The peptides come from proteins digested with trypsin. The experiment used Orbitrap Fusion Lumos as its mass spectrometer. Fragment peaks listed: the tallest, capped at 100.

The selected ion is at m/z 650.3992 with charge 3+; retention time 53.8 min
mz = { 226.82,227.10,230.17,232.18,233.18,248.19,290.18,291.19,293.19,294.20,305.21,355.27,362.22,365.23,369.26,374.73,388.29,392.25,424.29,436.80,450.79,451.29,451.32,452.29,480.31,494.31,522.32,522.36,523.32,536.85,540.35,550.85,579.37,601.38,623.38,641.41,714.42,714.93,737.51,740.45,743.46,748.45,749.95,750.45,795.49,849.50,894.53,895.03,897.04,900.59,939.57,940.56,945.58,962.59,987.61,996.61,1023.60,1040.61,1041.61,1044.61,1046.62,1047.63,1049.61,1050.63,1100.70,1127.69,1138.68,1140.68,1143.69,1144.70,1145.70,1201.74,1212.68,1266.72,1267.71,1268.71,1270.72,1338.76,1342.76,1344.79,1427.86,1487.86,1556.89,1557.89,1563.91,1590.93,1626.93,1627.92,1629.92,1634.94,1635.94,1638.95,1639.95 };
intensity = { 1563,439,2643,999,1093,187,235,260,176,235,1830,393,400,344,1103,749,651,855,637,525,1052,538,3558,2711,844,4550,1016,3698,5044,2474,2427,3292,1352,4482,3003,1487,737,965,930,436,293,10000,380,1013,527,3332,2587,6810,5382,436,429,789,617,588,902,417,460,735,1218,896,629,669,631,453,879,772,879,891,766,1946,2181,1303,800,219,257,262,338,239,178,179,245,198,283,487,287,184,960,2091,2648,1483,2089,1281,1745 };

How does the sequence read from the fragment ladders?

Taking the precursor at m/z 650.3992 with its charge of 3+, we get a neutral mass of 1948.176 Da.

Take water plus a proton (19.018) as the start and read the y series from the C-terminus:
y1 451.32: +432.30 = K(+304.21)
y2 522.36: +71.04 = A
y4 748.45: +226.09 = tentatively E + P, order unknown
y5 849.50: +101.05 = T
y6 962.59: +113.09 = L/I
y7 1049.61: +87.02 = S
y8 1212.68: +163.07 = Y
From: last y ion; to: whole peptide (MH+); difference: 736.50 = K(+304.21) with the terminal +304.21

b ladder from the N-terminus, baseline proton = 1.007:
b1 737.51: +736.50 = K(+304.21) with the terminal +304.21
b2 900.59: +163.08 = Y
b3 987.61: +87.02 = S
b4 1100.70: +113.09 = L/I
b5 1201.74: +101.04 = T

These singly charged ions give only part of the sequence: (+304.21)-K(+304.21)YSLT<gap 226.09>AK(+304.21). Leu and Ile weigh the same, so both are written L.

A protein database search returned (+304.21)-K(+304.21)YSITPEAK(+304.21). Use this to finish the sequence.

- PE: calculated 226.095, observed 226.09
Its calculated mass is 1948.181 Da, and the precursor gives 1948.176.

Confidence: 0.99
Peak assignments:
y4	748.45
b3^2	494.31
b5^2	601.38
y2	522.36
y1	451.32
y5	849.50
b4^2	550.85
cleaved tag	305.21
b5	1201.74
b1^2	369.26
b2^2	450.79
b7^2 13C	714.93
b1	737.51
b3	987.61
b4	1100.70
y8	1212.68
y4^2	374.73
b7^2	714.42
y7	1049.61
y6	962.59
b2	900.59
b8^2	749.95
b7	1427.86